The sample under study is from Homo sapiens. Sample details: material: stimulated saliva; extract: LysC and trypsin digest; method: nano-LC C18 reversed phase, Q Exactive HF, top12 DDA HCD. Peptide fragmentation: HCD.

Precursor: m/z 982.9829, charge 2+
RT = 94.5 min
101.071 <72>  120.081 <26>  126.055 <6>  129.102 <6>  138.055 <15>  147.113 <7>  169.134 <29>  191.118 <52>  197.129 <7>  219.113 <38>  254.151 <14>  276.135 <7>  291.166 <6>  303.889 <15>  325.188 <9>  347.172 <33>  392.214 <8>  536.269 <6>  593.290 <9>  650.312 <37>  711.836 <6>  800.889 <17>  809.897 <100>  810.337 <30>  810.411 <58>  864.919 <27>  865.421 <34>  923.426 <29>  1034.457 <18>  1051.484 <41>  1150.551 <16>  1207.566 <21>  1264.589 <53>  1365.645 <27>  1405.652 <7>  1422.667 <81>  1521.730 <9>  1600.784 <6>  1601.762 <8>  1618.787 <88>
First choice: AFQPVGTGGVQLC(cam)GGGSTGSK 99%
PTMs: carbamidomethylation on C13
Chemical formula: C82H133N25O29S
Calculated mass: 1963.9422 Da
Error: +4.6 ppm
Bond coverage: 17 of 20
Organism: Homo sapiens
Order not fixed by the main ion series: A1-F2, G16-S17, G19-S20
Marked peaks: 147.113 is y1 +K, 291.166 is y3 +GS, 392.214 is y4 +T, 536.269 is y6 +GS, 593.290 is y7 +G, 650.312 is y8 +G, 810.337 is y9 +C(cam), 923.426 is y10 +L, 1051.484 is y11 +Q, 1150.551 is y12 +V, 1207.566 is y13 +G, 1264.589 is y14 +G, 1365.645 is y15 +T, 1422.667 is y16 +G, 711.836 is y16^2, 1521.730 is y17 +V, 1618.787 is y18 +P, 809.897 is y18^2, 219.113 is b2 +AF, 347.172 is b3 +Q, 129.102 is y1-18, 1034.457 is y11-17, 1600.784 is y18-18, 1601.762 is y18-17, 800.889 is y18-18^2, 864.919 is y19-18^2, 865.421 is y19-17^2, 191.118 is a2, 169.134 is int(PV-28), 197.129 is int(PV), 254.151 is int(PVG), 276.135 is int(FQ), 325.188 is int(QPV), 101.071 is imm(Q), 120.081 is imm(F)